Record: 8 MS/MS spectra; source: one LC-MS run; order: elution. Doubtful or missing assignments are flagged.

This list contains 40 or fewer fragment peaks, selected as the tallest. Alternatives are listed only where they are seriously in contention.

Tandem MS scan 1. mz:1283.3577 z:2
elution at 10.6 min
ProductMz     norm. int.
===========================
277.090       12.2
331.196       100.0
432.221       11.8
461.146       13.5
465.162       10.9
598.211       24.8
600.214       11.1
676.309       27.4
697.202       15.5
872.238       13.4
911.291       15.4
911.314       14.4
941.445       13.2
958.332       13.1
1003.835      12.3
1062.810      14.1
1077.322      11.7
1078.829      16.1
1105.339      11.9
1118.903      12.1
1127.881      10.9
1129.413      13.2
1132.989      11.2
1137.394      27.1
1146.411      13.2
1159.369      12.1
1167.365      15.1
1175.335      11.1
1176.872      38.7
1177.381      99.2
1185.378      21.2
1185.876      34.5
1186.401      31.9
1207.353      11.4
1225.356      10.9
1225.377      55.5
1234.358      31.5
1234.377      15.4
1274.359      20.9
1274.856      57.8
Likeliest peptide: ESEHDS[Phospho]DESS[Phospho]DDDS[Phospho]DSEEPSK
Confidence in the match: 0.35
Other candidates: ESEHDS[Phospho]DES[Phospho]SDDDS[Phospho]DSEEPSK - 0.25
Localization is not certain.
Observed mass: 2564.701 Da
Annotation for the first candidate: 331.196 (y3), 676.309 (y6), 958.332 (y8), 1175.335 (y19++), 598.211 (b5), 465.162 (b4-H2O), 911.291 (b8-H3PO4), 1234.377 (precursor-H3PO4++), 1274.359 (precursor-H2O++), 1274.856 (precursor-NH3++), 461.146 (int. DSEE)

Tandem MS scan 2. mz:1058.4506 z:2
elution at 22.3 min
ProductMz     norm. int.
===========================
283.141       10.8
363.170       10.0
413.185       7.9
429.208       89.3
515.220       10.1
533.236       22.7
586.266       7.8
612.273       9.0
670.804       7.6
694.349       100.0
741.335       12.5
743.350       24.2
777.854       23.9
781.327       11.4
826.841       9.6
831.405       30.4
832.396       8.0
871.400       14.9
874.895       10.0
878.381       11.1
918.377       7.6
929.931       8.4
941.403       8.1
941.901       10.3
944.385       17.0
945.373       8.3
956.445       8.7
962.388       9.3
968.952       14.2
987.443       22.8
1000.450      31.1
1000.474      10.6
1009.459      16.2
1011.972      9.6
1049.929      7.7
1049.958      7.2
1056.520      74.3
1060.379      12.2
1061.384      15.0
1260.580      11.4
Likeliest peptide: YAQTS[Phospho]PQGM[Oxidation]PQHPPAPQGQ
Confidence in the match: 0.95
Observed mass: 2114.887 Da | Termini: one end was not made by the enzyme | Residues whose order the peaks leave open: Y1-A2, P6-Q7, G8-M9, P10-Q11, P13-A15, P16-Q19
Annotation: 429.208 (y4), 694.349 (y7), 831.405 (y8), 1056.520 (y10), 1260.580 (y12), 743.350 (y14++), 826.841 (y15++), 941.403 (y17++), 363.170 (b3), 1060.379 (b9), 777.854 (y15-H3PO4++), 533.236 (b5-H3PO4), 962.388 (b9-H3PO4), 1009.459 (precursor-H3PO4++), 1049.929 (precursor-NH3++), 283.141 (int. PQG), 941.901 (y17++ isotope), 1061.384 (b9 isotope)

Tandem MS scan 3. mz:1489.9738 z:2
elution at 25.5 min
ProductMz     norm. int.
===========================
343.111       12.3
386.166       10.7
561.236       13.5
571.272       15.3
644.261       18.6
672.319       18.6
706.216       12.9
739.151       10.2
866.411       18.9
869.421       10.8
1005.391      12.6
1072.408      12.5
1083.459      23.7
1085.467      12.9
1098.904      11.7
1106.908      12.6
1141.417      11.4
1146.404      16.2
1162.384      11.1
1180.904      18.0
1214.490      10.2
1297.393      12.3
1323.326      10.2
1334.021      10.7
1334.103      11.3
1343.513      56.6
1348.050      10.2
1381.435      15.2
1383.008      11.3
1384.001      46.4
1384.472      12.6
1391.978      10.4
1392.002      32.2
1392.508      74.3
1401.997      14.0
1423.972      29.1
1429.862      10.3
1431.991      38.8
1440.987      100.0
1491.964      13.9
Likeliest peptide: AFGES[Phospho]S[Phospho]TES[Phospho]DEEEEEGC[Carbamidomethyl]GHTHC[Carbamidomethyl]VR
Confidence in the match: 0.20
Other candidates: AFGESS[Phospho]T[Phospho]ES[Phospho]DEEEEEGC[Carbamidomethyl]GHTHC[Carbamidomethyl]VR - 0.15; AFGES[Phospho]ST[Phospho]ES[Phospho]DEEEEEGC[Carbamidomethyl]GHTHC[Carbamidomethyl]VR - 0.10; AFGES[Phospho]S[Phospho]T[Phospho]ESDEEEEEGC[Carbamidomethyl]GHTHC[Carbamidomethyl]VR - 0.05
Localization is not certain.
Observed mass: 2977.933 Da
Annotation for the first candidate: 571.272 (y4), 672.319 (y5), 866.411 (y7), 1083.459 (y9), 1440.987 (precursor-H3PO4++)

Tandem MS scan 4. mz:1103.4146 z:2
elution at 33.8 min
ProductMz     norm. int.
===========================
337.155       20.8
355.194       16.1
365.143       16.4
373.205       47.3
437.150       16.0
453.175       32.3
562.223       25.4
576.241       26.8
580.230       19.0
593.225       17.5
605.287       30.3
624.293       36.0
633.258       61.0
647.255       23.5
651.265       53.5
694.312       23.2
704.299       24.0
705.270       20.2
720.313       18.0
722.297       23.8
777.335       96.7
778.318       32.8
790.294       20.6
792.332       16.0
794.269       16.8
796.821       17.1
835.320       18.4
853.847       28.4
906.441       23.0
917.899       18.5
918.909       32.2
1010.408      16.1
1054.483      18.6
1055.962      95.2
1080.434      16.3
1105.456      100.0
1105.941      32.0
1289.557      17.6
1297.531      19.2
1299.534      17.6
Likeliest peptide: GGSYSQAASSNS[Phospho]AQGSDVS[Phospho]LTA isolated at M+1
Confidence in the match: 0.40
Other candidates: GGSYSQAASSNS[Phospho]AQGSDVSLT[Phospho]A isolated at M+1 - 0.25
Localization is not certain.
Observed mass: 2204.815 Da (M+1 peak)
Annotation for the first candidate: 365.143 (b4), 580.230 (b6), 651.265 (b7), 722.297 (b8), 1010.408 (b11), 373.205 (y4-H3PO4), 562.223 (b6-H2O), 633.258 (b7-H2O), 704.299 (b8-H2O), 705.270 (b8-NH3), 694.312 (a8)

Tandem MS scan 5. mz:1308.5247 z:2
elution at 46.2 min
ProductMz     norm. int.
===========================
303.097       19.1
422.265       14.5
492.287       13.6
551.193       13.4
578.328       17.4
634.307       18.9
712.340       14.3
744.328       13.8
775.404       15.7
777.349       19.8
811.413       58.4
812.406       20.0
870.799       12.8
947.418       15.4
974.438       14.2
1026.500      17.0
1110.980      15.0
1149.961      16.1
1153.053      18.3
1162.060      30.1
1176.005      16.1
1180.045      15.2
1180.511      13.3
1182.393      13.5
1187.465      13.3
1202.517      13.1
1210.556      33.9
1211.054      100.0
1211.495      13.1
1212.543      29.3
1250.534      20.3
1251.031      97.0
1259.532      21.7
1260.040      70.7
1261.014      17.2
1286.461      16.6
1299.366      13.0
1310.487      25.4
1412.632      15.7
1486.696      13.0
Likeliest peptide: HGSMVSLVSGAS[Phospho]GYSATS[Phospho]TSS[Phospho]FKK
Confidence in the match: 0.15
Other candidates: HGSMVSLVSGAS[Phospho]GYSATS[Phospho]TS[Phospho]SFKK - 0.10; HGSMVSLVSGASGYS[Phospho]ATS[Phospho]TSS[Phospho]FKK - 0.10; HGSMVSLVSGAS[Phospho]GYSATST[Phospho]SS[Phospho]FKK - 0.10
Localization is not certain.
Observed mass: 2615.035 Da
Annotation for the first candidate: 777.349 (y6), 1211.495 (y22++), 712.340 (b7), 811.413 (b8), 1026.500 (b11), 1250.534 (b13), 578.328 (y5-H3PO4), 947.418 (y8-H3PO4), 1259.532 (precursor-H3PO4++)

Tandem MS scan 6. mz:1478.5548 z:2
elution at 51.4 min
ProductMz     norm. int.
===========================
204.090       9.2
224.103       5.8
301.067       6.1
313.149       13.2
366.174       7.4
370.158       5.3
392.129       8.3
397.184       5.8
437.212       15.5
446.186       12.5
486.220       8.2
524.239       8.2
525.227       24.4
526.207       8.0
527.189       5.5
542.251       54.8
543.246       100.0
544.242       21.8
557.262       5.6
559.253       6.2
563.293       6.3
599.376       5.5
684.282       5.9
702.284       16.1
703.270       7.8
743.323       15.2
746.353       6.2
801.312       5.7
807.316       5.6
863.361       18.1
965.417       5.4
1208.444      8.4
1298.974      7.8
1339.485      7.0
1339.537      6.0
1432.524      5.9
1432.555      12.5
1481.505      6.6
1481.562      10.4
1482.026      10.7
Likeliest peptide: DGAELGEAGGST[Phospho]PNTVT[Phospho]M[Oxidation]EMQC[Carbamidomethyl]PPGNAS isolated at M+2
Confidence in the match: 0.10
Other candidates: DGAELGEAGGS[Phospho]T[Phospho]PNTVTM[Oxidation]EMQC[Carbamidomethyl]PPGNAS isolated at M+2 - 0.10; DGAELGEAGGS[Phospho]T[Phospho]PNTVTM[Oxidation]EMQC[Carbamidomethyl]PPGN[Deamidated]AS isolated at M+1 - 0.10; DGAELGEAGGST[Phospho]PNT[Phospho]VTM[Oxidation]EMQC[Carbamidomethyl]PPGNAS isolated at M+2 - 0.10
Observed mass: 2955.095 Da (M+2 peak)
Annotation for the first candidate: 542.251 (y6), 702.284 (y7), 486.220 (b5), 543.246 (b6), 743.323 (b8), 524.239 (y6-H2O), 684.282 (y7-H2O), 525.227 (b6-H2O), 313.149 (int. PNT), 437.212 (int. PPGNA)

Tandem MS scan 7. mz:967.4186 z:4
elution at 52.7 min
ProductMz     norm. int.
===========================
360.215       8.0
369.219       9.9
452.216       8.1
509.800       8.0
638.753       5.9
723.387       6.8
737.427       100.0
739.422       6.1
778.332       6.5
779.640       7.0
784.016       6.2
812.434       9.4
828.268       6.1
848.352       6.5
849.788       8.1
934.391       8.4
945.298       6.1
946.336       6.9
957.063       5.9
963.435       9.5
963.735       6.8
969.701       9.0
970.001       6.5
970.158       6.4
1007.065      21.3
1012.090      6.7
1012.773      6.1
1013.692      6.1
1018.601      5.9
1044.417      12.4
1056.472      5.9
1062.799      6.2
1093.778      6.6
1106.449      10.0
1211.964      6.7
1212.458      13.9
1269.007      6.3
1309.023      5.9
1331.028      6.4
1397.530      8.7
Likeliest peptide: not identified
Observed mass: 3865.645 Da

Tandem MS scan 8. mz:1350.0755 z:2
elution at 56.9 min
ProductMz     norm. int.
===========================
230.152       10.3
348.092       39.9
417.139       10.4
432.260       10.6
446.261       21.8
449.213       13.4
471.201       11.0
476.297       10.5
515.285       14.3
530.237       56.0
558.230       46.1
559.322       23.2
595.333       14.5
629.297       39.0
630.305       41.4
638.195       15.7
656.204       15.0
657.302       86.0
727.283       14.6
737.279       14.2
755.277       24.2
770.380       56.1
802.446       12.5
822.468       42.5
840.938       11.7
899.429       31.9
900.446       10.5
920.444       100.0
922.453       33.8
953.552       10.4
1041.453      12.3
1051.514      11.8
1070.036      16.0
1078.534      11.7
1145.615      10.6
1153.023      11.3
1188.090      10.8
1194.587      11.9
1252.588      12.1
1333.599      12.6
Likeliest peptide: T[Phospho]PS[Phospho]PLVLEGTIEQSS[Phospho]PPLS[Phospho]PTTK
Confidence in the match: 0.65
Other candidates: T[Phospho]PS[Phospho]PLVLEGTIEQS[Phospho]SPPLS[Phospho]PTTK - 0.15
Localization is not certain.
Observed mass: 2698.136 Da
Annotation for the first candidate: 446.261 (y4), 920.444 (y8), 656.204 (b5), 755.277 (b6), 230.152 (y2-H2O), 515.285 (y5-H3PO4), 822.468 (y8-H3PO4), 1333.599 (y12-H3PO4), 1078.534 (y20-H3PO4++), 348.092 (b3-H3PO4), 558.230 (b5-H3PO4), 638.195 (b5-H2O), 657.302 (b6-H3PO4), 737.279 (b6-H2O), 770.380 (b7-H3PO4), 899.429 (b8-H3PO4), 727.283 (a6)

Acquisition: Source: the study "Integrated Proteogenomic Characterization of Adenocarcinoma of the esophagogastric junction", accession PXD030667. The sample comes from Homo sapiens. Proteins were subjected to digestion with trypsin. Spectra were acquired on autoflex.